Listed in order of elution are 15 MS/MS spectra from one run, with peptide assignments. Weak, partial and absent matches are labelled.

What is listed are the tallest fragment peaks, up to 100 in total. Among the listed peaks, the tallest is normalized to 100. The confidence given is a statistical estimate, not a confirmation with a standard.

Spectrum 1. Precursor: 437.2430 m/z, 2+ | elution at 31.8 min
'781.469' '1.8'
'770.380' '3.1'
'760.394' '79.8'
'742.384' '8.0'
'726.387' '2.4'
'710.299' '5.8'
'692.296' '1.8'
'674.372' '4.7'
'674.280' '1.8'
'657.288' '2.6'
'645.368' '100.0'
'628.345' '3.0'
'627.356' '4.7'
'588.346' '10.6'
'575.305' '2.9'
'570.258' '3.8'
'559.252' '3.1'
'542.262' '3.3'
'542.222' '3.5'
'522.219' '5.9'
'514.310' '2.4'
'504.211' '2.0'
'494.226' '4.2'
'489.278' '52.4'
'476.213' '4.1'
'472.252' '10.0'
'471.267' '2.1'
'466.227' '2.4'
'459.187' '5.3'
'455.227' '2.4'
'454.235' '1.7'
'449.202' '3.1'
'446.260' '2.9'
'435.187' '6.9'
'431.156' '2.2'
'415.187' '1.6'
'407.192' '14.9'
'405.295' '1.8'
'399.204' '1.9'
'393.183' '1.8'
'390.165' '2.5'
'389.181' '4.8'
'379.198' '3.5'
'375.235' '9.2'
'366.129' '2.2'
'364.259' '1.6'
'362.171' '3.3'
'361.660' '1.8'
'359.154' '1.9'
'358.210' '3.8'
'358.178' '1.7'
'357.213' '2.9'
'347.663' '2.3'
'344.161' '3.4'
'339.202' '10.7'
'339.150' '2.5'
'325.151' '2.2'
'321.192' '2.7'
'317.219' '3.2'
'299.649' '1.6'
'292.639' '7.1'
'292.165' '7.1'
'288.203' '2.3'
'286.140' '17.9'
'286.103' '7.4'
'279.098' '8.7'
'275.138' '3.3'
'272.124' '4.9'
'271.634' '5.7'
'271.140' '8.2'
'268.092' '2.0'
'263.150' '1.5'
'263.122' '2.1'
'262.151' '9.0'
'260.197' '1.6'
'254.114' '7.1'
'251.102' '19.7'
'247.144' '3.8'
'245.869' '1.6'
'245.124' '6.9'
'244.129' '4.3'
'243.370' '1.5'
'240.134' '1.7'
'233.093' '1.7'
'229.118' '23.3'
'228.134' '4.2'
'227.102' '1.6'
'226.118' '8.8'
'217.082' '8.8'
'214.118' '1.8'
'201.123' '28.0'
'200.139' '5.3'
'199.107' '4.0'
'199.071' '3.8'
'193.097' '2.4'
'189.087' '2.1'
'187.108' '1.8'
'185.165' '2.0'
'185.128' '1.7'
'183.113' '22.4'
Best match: LDGVNLSR, 0.99
Theoretical neutral mass: 872.4716 Da
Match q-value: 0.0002
Measured neutral mass: 872.471 Da
Stretches of unproven order: S7-R8
Peaks accounted for: 645.368 y6; 760.394 y7; 489.278 y4; 201.123 a2; 229.118 b2; 286.140 b3; 588.346 y5; 472.252 y4-NH3; 375.235 y3; 262.151 y2; 271.140 int. GVN; 742.384 y7-H2O; 245.124 y2-NH3; 200.139 int. NL-CO; 272.124 int. DGV; 627.356 y6-H2O; 228.134 int. NL; 358.210 y3-NH3; 628.345 y6-NH3; 471.267 y4-H2O; 214.118 int. VN
Another precursor seems to contribute: ISVEEGLK, 2+, precursor 437.75. Ions: 260.197 y2; 317.219 y3; 446.260 y4; 575.305 y5; 674.372 y6

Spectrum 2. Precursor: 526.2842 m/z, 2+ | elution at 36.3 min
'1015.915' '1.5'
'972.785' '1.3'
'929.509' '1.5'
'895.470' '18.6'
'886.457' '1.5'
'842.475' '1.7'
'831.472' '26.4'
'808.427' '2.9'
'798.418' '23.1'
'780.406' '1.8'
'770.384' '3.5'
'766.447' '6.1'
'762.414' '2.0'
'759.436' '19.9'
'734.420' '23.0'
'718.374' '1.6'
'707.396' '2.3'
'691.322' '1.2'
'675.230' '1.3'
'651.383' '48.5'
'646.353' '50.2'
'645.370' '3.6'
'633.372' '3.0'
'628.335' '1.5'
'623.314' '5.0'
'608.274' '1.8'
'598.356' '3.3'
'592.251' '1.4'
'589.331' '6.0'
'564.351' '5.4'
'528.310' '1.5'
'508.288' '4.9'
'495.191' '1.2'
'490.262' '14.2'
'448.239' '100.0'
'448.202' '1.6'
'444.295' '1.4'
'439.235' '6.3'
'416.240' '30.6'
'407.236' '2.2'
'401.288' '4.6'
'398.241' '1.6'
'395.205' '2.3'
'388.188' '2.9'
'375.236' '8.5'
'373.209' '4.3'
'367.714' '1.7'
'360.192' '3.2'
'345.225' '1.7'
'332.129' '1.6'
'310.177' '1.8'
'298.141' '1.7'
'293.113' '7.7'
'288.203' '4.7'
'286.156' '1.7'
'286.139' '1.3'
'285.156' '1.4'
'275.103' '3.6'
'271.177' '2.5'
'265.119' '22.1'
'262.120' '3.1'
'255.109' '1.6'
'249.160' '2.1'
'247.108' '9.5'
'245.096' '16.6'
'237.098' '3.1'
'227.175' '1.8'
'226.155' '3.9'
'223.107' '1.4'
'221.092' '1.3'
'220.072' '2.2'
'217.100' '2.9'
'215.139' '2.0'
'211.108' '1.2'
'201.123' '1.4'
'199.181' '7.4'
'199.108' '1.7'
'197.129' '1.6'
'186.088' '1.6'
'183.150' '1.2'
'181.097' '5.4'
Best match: GVPM(+15.99)SYILR, 0.99
Theoretical neutral mass: 1050.5532 Da
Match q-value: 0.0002
Measured neutral mass: 1050.554 Da
Stretches of unproven order: G1-V2, L8-R9
Peaks accounted for: 448.239 y7^2; 651.383 y5; 416.240 y7-CH4SO^2; 831.472 y7-CH4SO; 798.418 y6; 734.420 y6-CH4SO; 895.470 y7; 439.235 y7-H2O^2; 564.351 y4; 288.203 y2; 401.288 y3; 226.155 a3; 633.372 y5-H2O; 271.177 y2-NH3; 608.274 int. PM(+15.99)SYI; 780.406 y6-H2O; 332.129 int. PM(+15.99)S; 495.191 int. PM(+15.99)SY
Another precursor seems to contribute: IIFNASYPAPKPEK, 3+, precursor 525.62. Ions: 227.175 b2; 373.209 y3; 598.356 y5; 646.353 b6; 766.447 y7; 929.509 y8

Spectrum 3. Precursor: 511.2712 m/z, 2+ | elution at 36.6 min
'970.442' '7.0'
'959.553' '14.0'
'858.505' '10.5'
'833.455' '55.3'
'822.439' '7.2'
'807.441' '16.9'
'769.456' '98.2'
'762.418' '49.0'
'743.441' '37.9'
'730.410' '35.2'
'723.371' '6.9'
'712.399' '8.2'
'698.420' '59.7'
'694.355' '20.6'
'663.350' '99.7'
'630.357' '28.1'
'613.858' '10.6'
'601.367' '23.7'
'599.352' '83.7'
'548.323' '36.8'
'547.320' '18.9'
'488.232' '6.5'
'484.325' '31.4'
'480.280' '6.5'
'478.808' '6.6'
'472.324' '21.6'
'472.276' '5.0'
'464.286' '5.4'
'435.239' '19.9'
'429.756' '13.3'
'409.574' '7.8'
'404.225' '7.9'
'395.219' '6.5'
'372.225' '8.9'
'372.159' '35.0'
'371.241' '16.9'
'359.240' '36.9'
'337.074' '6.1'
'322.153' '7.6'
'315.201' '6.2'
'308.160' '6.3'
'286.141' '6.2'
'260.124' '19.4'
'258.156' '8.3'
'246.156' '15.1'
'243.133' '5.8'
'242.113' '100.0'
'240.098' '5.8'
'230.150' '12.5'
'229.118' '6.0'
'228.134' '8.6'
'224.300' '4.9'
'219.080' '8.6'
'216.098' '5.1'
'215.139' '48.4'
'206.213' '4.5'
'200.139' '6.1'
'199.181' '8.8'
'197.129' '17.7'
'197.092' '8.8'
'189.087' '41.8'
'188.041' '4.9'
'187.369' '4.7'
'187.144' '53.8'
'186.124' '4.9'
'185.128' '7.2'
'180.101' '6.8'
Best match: STAVDLLM(+15.99)R, 0.99
Theoretical neutral mass: 1020.5274 Da
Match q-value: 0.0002
Measured neutral mass: 1020.528 Da
Stretches of unproven order: S1-T2, M8-R9
Peaks accounted for: 242.113 b3-H2O; 663.350 y5; 769.456 y7-CH4SO; 599.352 y5-CH4SO; 698.420 y6-CH4SO; 833.455 y7; 762.418 y6; 189.087 b2; 548.323 y4; 484.325 y4-CH4SO; 435.239 y3; 260.124 b3; 371.241 y3-CH4SO; 258.156 y2-CH4SO; 322.153 y2; 286.141 int. AVD
Another precursor seems to contribute: ELM(+15.99)ALTKEEIIAR, 3+, precursor 511.62. Ions: 243.133 b2; 246.156 y2; 359.240 y3; 472.324 y4; 601.367 y5; 730.410 y6; 858.505 y7; 959.553 y8

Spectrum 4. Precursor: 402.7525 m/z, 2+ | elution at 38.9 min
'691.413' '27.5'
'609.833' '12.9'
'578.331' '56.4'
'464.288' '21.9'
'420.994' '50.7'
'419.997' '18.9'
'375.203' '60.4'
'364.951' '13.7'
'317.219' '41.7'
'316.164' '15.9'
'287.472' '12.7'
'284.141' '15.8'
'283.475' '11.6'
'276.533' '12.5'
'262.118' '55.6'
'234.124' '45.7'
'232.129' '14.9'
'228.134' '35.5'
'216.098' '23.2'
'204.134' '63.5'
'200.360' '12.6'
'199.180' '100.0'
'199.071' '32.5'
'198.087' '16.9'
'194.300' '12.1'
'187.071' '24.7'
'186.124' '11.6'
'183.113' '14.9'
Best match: IINFIGK, 0.99
Theoretical neutral mass: 803.4905 Da
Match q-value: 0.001
Measured neutral mass: 803.490 Da
Stretches of unproven order: G6-K7
Peaks accounted for: 199.180 a2; 204.134 y2; 375.203 int. INF; 578.331 y5; 317.219 y3; 691.413 y6; 464.288 y4; 186.124 y2-H2O

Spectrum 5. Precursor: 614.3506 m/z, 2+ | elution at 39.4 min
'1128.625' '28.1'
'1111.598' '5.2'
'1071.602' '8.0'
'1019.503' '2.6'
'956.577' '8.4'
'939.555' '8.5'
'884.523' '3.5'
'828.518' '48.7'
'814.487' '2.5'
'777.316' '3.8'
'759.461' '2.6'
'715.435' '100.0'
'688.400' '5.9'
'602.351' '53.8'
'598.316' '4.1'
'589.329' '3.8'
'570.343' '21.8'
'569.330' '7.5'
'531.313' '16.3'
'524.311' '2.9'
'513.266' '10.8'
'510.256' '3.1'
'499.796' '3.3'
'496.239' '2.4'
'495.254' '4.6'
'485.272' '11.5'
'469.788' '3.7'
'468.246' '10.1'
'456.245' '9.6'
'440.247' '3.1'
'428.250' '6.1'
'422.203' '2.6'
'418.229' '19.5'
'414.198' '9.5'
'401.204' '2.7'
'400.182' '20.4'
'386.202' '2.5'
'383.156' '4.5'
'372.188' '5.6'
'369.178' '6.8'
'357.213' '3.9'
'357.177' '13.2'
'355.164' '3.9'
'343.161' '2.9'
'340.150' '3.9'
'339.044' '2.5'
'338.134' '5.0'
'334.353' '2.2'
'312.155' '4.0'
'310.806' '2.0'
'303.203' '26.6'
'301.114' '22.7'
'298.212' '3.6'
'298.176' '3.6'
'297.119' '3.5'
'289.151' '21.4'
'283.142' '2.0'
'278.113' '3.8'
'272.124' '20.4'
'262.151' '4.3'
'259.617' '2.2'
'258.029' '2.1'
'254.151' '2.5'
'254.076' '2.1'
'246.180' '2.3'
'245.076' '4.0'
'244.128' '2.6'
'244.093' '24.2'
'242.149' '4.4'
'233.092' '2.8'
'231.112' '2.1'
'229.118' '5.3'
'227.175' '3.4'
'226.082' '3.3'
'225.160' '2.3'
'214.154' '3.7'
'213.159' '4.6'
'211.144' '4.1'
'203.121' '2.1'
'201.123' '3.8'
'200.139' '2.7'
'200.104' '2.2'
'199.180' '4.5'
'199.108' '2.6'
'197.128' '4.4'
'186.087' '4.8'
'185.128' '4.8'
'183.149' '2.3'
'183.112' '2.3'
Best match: VGDQIIAIDGVK, 0.99
Theoretical neutral mass: 1226.6871 Da
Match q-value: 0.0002
Measured neutral mass: 1226.687 Da
Stretches of unproven order: V11-K12
Peaks accounted for: 715.435 y7; 602.351 y6; 828.518 y8; 1128.625 y11; 303.203 y3; 244.093 int. DQ; 301.114 int. GDQ; 272.124 b3; 400.182 b4; 418.229 y4; 531.313 y5; 357.177 int. DQI; 485.272 a5; 513.266 b5; 414.198 int. GDQI; 939.555 y9-NH3; 956.577 y9; 1071.602 y10; 372.188 a4; 229.118 int. ID; 1111.598 y11-NH3; 185.128 int. IA; 495.254 b5-H2O; 383.156 b4-NH3; 199.180 int. II-CO; 242.149 int. QI; 201.123 int. ID-CO; 469.788 y9-H2O^2; 214.154 int. QI-CO; 298.212 int. IIA; 227.175 int. II; 401.204 y4-NH3; 244.128 a3; 496.239 b5-NH3; 246.180 y2

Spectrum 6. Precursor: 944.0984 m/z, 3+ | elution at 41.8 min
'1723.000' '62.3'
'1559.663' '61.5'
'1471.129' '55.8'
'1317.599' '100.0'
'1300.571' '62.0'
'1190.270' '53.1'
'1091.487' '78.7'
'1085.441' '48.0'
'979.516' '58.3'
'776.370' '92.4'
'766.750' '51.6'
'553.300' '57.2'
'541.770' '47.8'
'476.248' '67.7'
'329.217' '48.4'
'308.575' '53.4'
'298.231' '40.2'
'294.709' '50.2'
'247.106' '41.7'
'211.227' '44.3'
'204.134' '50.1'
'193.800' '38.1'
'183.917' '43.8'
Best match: VGISSADASSTSYTVSPEWEWNSANGK, 0.60 / something else, 0.40
Measured neutral mass: 2829.273 Da
Peaks accounted for: 1317.599 y11; 776.370 y7; 1091.487 y9; 476.248 y5; 1300.571 y11-NH3; 204.134 y2

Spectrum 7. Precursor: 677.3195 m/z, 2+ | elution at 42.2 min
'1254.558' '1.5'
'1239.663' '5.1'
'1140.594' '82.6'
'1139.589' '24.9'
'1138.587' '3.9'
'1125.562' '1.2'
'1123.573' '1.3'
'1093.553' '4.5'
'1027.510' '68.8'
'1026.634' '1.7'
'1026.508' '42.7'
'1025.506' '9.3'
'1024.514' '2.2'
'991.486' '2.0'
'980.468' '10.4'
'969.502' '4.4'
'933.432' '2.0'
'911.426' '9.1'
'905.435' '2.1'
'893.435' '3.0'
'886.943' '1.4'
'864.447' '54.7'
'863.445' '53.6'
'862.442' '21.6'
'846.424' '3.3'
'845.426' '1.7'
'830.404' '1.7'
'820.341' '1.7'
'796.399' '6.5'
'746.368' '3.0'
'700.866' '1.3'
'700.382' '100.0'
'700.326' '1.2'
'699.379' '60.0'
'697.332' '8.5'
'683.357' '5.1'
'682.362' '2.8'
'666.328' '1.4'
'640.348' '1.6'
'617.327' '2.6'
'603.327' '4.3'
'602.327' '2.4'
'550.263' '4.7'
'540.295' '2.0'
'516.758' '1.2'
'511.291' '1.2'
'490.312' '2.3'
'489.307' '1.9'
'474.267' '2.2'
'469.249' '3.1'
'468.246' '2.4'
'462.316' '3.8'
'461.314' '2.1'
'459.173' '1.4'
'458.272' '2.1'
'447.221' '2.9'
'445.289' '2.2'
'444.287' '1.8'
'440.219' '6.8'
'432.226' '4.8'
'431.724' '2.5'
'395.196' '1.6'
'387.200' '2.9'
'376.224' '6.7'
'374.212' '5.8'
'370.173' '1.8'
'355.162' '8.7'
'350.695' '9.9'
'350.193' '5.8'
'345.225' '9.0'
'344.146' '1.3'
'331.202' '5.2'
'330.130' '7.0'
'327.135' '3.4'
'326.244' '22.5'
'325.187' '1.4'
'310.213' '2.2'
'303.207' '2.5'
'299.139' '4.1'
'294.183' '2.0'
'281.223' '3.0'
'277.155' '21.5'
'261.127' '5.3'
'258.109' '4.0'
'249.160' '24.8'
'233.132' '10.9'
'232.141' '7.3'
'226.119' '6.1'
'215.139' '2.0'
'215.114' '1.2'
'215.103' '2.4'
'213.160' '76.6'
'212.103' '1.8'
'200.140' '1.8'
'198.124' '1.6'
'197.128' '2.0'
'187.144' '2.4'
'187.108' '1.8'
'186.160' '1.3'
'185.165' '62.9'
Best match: VDDLDVFYPDR, 0.90
Theoretical neutral mass: 1352.6248 Da
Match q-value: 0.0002
Measured neutral mass: 1352.624 Da
Stretches of unproven order: P9-R11
Peaks accounted for: 911.426 y7; 697.332 y5; 330.130 b3; 796.399 y6; 550.263 y4; 387.200 y3; 215.103 b2; 1024.514 y8; 187.108 a2; 370.173 y3-NH3; 1254.558 y10
Another precursor seems to contribute: LVLYYPQEIGR, 2+, precursor 675.87. Ions: 213.160 b2; 232.141 y2; 326.244 b3; 345.225 y3; 474.267 y4; 489.307 b4; 602.327 y5; 699.379 y6; 862.442 y7; 1025.506 y8; 1138.587 y9

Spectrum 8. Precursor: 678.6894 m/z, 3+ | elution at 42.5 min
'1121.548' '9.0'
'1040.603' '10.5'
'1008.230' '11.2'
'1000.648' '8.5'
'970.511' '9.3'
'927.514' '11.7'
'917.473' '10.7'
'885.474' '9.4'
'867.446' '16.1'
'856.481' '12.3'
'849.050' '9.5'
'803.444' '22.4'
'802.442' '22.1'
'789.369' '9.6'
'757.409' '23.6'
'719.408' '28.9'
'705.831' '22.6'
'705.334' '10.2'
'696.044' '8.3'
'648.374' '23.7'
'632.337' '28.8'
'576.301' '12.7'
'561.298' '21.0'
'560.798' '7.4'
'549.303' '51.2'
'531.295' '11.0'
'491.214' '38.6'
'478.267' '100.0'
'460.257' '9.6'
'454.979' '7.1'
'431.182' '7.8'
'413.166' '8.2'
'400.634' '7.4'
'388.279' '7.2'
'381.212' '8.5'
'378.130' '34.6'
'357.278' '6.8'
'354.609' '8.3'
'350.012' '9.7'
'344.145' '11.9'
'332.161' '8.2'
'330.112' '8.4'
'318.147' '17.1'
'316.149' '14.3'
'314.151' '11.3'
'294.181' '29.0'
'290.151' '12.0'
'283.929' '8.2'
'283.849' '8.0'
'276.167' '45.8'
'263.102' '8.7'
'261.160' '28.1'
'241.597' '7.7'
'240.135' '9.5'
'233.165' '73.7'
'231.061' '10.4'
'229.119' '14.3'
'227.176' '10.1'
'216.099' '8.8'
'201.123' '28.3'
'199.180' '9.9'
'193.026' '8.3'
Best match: SLDATLKEAGVM(+15.99)GLAGIDTR, 0.90
Theoretical neutral mass: 2033.0463 Da
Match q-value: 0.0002
Measured neutral mass: 2033.046 Da
Stretches of unproven order: S1-L2, A4-M12, G13-L14, G16-D18, T19-R20
Peaks accounted for: 276.167 y2; 632.337 y6; 201.123 b2; 803.444 y8 isotope; 802.442 y8; 561.298 y5; 316.149 b3; 917.473 y18^2; 885.474 y9-CH4SO

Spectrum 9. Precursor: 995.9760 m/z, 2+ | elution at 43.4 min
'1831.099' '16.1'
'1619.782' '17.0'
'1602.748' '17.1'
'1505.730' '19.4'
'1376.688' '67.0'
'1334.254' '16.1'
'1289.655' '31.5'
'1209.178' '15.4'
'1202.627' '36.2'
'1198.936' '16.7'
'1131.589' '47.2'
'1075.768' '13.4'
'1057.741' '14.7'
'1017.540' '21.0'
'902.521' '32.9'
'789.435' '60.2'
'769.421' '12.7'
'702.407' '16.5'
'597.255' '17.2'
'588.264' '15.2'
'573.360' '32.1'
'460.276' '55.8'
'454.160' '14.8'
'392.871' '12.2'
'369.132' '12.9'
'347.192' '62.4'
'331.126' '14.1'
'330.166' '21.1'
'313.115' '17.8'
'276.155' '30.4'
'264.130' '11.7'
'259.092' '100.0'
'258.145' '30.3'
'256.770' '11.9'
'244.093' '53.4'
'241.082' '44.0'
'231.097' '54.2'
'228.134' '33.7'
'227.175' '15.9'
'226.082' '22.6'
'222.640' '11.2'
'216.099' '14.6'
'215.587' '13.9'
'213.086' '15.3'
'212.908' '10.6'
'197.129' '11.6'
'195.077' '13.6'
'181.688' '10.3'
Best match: EEINESSANDLSELLAEK, 0.99
Theoretical neutral mass: 1989.9379 Da
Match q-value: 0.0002
Measured neutral mass: 1989.937 Da
Stretches of unproven order: E17-K18
Peaks accounted for: 259.092 b2; 1376.688 y13; 347.192 y3; 789.435 y7; 460.276 y4; 231.097 a2; 244.093 int. NE; 1131.589 y10; 241.082 b2-H2O; 1202.627 y11; 228.134 int. IN; 902.521 y8; 573.360 y5; 1289.655 y12; 276.155 y2; 258.145 y2-H2O; 226.082 int. NE-H2O; 330.166 y3-NH3; 1017.540 y9; 1505.730 y14; 313.115 int. NES-H2O; 597.255 b5-H2O; 1602.748 y15-NH3; 1619.782 y15; 702.407 y6; 227.175 int. LL; 216.099 int. NE-CO; 331.126 int. NES

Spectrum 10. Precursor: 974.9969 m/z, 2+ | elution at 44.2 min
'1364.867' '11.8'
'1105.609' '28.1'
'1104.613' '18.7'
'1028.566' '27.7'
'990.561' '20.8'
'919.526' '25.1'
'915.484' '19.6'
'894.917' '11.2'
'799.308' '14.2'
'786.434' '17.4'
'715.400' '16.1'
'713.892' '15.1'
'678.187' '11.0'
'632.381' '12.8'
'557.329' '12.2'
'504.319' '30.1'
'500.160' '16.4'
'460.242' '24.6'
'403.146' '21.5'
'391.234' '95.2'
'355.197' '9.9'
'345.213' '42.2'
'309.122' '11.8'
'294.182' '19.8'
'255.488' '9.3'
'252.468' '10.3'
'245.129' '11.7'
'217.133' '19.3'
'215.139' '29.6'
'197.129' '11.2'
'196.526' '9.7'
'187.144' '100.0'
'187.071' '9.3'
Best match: TITGEDDLNATSVQLPFK, 0.90
Theoretical neutral mass: 1947.9789 Da
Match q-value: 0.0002
Measured neutral mass: 1947.979 Da
Stretches of unproven order: T1-I2, T3-L8, T11-V13, F17-K18
Peaks accounted for: 187.144 a2; 391.234 y3; 504.319 y4; 215.139 b2; 919.526 y8; 403.146 int. TGED; 990.561 y9; 294.182 y2; 217.133 int. PF-CO; 1104.613 y10; 632.381 y5; 245.129 int. PF; 197.129 b2-H2O; 355.197 b4-H2O; 187.071 int. GE

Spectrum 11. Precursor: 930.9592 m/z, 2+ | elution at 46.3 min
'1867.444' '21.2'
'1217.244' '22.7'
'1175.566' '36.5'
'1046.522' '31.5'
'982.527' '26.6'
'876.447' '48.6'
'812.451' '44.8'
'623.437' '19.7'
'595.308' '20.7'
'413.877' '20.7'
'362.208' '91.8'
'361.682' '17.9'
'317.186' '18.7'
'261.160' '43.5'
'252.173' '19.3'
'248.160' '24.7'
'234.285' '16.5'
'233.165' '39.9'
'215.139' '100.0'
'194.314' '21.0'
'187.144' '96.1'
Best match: TIFIFESM(+15.99)PEAM(+15.99)ALTK, 0.90
Theoretical neutral mass: 1859.9049 Da
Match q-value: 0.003
Measured neutral mass: 1859.904 Da
Stretches of unproven order: T1-I2, I4-M8, P9-L14, T15-K16
Peaks accounted for: 215.139 b2; 187.144 a2; 362.208 b3; 876.447 y8; 812.451 y8-CH4SO; 261.160 int. IF; 233.165 int. IF-CO; 1175.566 y11-CH4SO; 1046.522 y10-CH4SO; 248.160 y2

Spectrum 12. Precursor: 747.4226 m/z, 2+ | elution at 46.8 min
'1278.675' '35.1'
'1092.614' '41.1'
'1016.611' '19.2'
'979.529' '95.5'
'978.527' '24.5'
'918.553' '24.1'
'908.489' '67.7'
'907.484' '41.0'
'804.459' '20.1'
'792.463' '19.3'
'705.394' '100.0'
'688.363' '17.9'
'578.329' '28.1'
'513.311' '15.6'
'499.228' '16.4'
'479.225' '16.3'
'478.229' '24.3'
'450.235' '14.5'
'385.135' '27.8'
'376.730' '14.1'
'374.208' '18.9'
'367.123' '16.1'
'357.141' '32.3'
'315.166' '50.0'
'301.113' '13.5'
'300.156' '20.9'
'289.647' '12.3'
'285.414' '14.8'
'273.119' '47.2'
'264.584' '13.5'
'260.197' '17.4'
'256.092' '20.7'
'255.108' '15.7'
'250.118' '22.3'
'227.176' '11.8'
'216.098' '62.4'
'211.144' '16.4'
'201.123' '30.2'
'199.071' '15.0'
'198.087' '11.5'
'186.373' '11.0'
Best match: SLNYVLVPLYANK, 0.90
Theoretical neutral mass: 1492.8290 Da
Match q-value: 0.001
Measured neutral mass: 1492.831 Da
Stretches of unproven order: S1-L2, V5-L6, P8-K13
Peaks accounted for: 705.394 y6; 315.166 b3; 201.123 b2; 478.229 b4; 804.459 y7; 1016.611 y9; 374.208 int. PLY; 688.363 y6-NH3; 450.235 a4

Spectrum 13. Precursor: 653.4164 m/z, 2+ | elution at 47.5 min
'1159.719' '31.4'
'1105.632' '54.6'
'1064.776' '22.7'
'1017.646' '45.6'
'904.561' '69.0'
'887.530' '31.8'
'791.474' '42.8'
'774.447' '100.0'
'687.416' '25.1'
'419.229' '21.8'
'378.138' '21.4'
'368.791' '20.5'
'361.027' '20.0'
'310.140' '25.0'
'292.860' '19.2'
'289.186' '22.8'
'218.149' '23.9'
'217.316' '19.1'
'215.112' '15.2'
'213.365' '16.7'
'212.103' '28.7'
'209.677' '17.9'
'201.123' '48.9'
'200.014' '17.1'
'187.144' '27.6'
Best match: (-17.03)-QIRPTLVILAAK, 0.90
Theoretical neutral mass: 1304.8180 Da
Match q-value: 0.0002
Measured neutral mass: 1304.818 Da
Stretches of unproven order: Q1-V7
Peaks accounted for: 774.447 b7-NH3; 904.561 b8; 201.123 y2-NH3; 1017.646 b9; 791.474 b7; 887.530 b8-NH3; 1159.719 b11; 218.149 y2; 289.186 y3

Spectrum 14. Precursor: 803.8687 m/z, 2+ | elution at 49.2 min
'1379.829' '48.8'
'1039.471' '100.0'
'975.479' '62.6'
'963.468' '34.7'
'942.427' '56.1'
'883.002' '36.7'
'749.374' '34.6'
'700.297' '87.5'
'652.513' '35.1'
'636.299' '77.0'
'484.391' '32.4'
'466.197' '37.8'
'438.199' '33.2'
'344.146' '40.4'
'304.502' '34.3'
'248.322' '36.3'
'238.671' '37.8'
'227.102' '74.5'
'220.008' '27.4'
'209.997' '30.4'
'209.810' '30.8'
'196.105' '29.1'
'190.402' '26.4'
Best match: (-17.03)-QLLDDPELSFGM(+15.99)DK, 0.90
Theoretical neutral mass: 1605.7232 Da
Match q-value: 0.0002
Measured neutral mass: 1605.723 Da
Stretches of unproven order: Q1-D5, E7-L8, S9-F10, G11-K14
Peaks accounted for: 1039.471 y9; 700.297 y6; 636.299 y6-CH4SO; 975.479 y9-CH4SO; 942.427 y8; 344.146 int. LDD; 466.197 y4

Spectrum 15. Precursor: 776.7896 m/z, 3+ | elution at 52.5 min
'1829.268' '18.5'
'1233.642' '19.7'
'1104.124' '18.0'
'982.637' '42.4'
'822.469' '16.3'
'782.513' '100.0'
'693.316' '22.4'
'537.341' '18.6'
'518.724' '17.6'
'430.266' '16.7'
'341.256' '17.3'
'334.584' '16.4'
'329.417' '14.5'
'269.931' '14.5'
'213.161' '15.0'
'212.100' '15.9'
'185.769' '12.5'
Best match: IVISPGPGTPADAGISIPLINVVK, 0.60 / something else, 0.40
Measured neutral mass: 2327.347 Da
Peaks accounted for: 782.513 y7; 982.637 y9; 1233.642 b14; 537.341 int. PLINV; 822.469 b9; 213.161 b2

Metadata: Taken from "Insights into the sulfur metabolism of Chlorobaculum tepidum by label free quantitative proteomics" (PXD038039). This one is from Chlorobaculum tepidum TLS. Sample conditions: material: extracellular sulfur globules; time: 20 hours post incubation. The protease used was trypsin. These are HCD spectra.